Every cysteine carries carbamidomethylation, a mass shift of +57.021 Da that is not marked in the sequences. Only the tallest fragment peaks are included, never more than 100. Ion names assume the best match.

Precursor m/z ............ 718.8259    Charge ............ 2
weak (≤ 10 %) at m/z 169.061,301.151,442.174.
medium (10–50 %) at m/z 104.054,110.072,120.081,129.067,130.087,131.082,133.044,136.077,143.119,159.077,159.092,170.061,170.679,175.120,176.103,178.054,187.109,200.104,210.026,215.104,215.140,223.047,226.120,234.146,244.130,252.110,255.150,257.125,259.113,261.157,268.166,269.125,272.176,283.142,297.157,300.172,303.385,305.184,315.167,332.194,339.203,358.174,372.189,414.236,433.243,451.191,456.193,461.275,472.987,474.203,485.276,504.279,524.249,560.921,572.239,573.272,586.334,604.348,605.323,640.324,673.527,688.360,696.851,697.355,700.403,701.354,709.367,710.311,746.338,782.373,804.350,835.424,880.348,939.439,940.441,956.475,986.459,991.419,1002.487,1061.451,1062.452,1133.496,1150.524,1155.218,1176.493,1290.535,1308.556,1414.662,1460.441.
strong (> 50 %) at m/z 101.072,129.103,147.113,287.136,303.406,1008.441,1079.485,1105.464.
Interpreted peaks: y1-H2O 129.103, y1 147.113, b11 1105.464, immonium Q 101.072, b3 287.136, y10 1079.485, y9 1008.441, y11 1150.524, y3 332.194, y1-NH3 130.087, y2 261.157, b4 358.174, b2 159.077, int(AAG) 200.104, b13 1290.535, y11-NH3 1133.496, immonium Y 136.077, y7 804.350, immonium F 120.081, y9-NH3 991.419, b12 1176.493, y10-NH3 1062.452, y4-H2O 451.191, y2-NH3 244.130, b3-H2O 269.125, precursor-NH3^2 710.311, int(GQA) 257.125, y3-NH3 315.167, a2 131.082
Best match: TGQAAGFAYTDANK plus a sodium ion in place of a proton (+21.982 Da), site not determined
Confidence: 90%
Other contenders: none
Protein match: Cytochrome c-2 (Cyt-c-p, P84029)
Protein positions: 45-58
Organism: Drosophila melanogaster
Observed mass: 1435.637 Da

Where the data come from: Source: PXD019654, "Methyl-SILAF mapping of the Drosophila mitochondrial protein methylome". organism=Drosophila melanogaster. The sample was digested using trypsin. Fragmentation used: HCD.